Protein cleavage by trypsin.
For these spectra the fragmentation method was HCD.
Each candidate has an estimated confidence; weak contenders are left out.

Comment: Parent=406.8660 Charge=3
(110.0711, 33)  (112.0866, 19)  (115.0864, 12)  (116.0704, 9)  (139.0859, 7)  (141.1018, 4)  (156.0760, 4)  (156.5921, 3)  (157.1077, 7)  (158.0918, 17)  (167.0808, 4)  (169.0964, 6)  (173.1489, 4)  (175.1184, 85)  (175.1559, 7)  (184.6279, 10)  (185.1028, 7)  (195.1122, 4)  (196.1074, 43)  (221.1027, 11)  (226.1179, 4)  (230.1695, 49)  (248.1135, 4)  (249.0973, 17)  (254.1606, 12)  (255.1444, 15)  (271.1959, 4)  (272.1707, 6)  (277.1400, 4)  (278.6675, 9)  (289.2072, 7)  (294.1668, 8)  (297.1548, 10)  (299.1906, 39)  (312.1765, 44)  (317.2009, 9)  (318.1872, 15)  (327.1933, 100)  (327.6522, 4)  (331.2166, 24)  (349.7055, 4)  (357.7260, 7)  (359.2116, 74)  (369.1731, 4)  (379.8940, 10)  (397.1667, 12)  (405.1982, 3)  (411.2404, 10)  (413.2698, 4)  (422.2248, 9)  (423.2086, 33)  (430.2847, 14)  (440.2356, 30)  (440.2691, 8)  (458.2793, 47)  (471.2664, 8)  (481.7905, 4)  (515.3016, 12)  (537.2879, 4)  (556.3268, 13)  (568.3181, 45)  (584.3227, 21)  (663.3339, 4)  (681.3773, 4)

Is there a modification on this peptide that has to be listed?
Yes. Reportable: a TMT 6/10/11-plex tag on the N-terminus and phosphorylation on S4.

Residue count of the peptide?
Peptide length = 8 residues.

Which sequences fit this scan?
(tmt)-EVGS(ph)PQHR
Chance of being right: 99%

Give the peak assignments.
[(110.07, "Imm-H"), (112.09, "Imm-R-NH3"), (156.59, "y2^2"), (157.11, "y1-H2O"), (158.09, "y1-NH3"), (175.12, "y1"), (226.12, "PQ internal"), (230.17, "tag ion"), (294.17, "y2-H2O"), (312.18, "y2"), (331.22, "a1"), (359.21, "b1"), (422.22, "y3-H2O"), (423.21, "y3-NH3"), (430.28, "a2"), (440.24, "y3"), (440.27, "b2-H2O"), (458.28, "b2"), (515.30, "b3"), (537.29, "y4"), (584.32, "b4-H3PO4"), (663.33, "y6-H3PO4"), (681.38, "b5-H3PO4")]

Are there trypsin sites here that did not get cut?
None were missed.

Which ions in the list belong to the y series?
y1, y2, y3 and y4.

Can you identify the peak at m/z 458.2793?
The peak at m/z 458.2793 is assigned to b2, which represents the first 2 residues (EV), charge 1+.

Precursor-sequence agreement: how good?
The theoretical value, m/z 406.8658, yields a relative error of +0.4 ppm.